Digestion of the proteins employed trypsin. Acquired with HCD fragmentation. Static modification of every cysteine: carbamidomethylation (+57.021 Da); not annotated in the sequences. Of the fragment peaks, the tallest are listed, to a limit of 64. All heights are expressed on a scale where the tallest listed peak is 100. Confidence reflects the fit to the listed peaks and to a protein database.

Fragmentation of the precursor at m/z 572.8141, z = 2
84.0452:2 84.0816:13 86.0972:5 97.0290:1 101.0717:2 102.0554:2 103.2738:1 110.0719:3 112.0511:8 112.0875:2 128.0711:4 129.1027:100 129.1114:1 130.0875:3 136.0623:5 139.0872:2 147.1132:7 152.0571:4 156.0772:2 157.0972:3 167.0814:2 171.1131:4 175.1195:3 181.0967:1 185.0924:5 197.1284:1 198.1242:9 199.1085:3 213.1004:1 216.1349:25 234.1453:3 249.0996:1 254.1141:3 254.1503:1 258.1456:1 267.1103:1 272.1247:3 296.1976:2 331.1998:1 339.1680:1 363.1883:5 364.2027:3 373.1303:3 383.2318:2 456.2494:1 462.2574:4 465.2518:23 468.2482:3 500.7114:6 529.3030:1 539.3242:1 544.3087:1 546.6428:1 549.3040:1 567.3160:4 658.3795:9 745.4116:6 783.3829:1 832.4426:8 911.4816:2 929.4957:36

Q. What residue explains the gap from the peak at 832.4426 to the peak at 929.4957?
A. The observed gap, 97.0531, agrees with the residue mass of proline (P), 97.0528.

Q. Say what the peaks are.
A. 84.05 (immonium E-H2O), 84.08 (immonium K-NH3), 102.06 (immonium E), 129.10 (y1-H2O), 130.09 (y1-NH3), 147.11 (y1), 157.10 (int(PS-CO)), 167.08 (int(PS-H2O)), 185.09 (int(PS)), 197.13 (int(PV)), 198.12 (b2-H2O), 199.11 (b2-NH3), 216.13 (b2), 254.11 (int(PSS-H2O)), 258.15 (y2-H2O), 272.12 (int(PSS)), 296.20 (int(PVV)), 363.19 (y3), 364.20 (y7-H2O++), 383.23 (int(SPVV)), 456.25 (y9-H2O++), 462.26 (y4), 465.25 (y9++), 468.25 (int(PSSPV)), 529.30 (y10++), 567.32 (int(PSSPVV)), 658.38 (y6), 745.41 (y7), 832.44 (y8), 911.48 (y9-H2O), 929.50 (y9)

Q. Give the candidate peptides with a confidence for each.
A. SKPSSPVVSEK
Posterior probability: 99%

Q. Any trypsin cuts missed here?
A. None were missed.

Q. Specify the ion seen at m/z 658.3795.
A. The m/z 658.3795 peak is y6, meaning the last 6 residues (PVVSEK), charge 1+.

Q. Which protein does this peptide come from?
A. SAM and SH3 domain-containing protein 3 (SASH3, O75995), residues 34 to 44.

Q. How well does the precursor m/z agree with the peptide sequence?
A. The computed m/z is 572.8141; the error is therefore +0.1 ppm.